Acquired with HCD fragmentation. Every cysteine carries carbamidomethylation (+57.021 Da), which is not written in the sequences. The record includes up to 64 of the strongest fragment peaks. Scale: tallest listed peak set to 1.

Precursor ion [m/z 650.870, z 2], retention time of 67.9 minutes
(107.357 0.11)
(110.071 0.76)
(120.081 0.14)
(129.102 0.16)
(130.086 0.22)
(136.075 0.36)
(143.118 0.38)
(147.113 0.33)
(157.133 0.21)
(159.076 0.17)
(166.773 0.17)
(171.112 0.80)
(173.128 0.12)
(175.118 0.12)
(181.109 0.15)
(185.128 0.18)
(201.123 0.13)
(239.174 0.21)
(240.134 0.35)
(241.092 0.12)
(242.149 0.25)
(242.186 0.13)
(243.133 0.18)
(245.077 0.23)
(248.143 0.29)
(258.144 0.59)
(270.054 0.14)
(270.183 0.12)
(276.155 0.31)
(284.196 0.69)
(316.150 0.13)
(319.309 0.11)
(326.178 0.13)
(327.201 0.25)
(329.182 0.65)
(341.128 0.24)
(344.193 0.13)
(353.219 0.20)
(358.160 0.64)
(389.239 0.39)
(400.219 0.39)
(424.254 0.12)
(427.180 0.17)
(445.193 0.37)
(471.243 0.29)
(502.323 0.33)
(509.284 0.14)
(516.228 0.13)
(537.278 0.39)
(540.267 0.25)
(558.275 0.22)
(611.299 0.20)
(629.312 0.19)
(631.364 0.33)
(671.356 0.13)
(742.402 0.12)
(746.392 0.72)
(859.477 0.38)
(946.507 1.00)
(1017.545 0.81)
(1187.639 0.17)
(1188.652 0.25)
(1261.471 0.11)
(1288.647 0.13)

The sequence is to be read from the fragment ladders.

The precursor, m/z 650.870 with charge state 2+, has neutral mass 1299.725 Da.

In the y series, reading runs from the C-terminus and begins at water plus a proton (19.018):
y1 147.113: +128.095 = K
y2 276.155: +129.042 = E
y3 389.239: +113.084 = L/I
y4 502.323: +113.084 = L/I
y5 631.364: +129.041 = E
y6 746.392: +115.028 = D
y7 859.477: +113.085 = L/I
y8 946.507: +87.030 = S
y9 1017.545: +71.038 = A
y11 1187.639: +170.094 = a gap that could be A + V, or G + L/I
Last y ion to whole peptide (MH+): 113.09 = L/I

b-ion series, N-terminus onward, starting at 1.007 (a proton):
b2 171.112: +170.105 = a gap that could be A + V, or G + L/I
b3 284.196: +113.084 = L/I

Between the cleavages of b 171.112 and y 1187.639, by the precursor mass: 57.01 = G

Match: LGLASIDELIEK, calculated mass 1299.729 Da. The steps do not tell L from I, so the letters chosen there are not shown by the ladders.

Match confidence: 99%
Fragment ions: y8 (946.507) | y9 (1017.545) | b2 (171.112) | y6 (746.392) | b3 (284.196) | int. GLAS (329.182) | int. IDE (358.160) | y2-H2O (258.144) | y3 (389.239) | y7 (859.477) | a2 (143.118) | int. SIDE (445.193) | y1 (147.113) | y4 (502.323) | y5 (631.364) | y2 (276.155) | int. IDEL (471.243) | y11 13C (1188.652) | int. GLA (242.149) | int. DE (245.077) | y1-NH3 (130.086) | int. LA-CO (157.133) | int. EL (243.133) | int. LA (185.128) | int. AS (159.076) | y11 (1187.639) | y1-H2O (129.102) | int. SID (316.150) | int. SI (201.123) | b5-H2O (424.254) | int. SI-CO (173.128)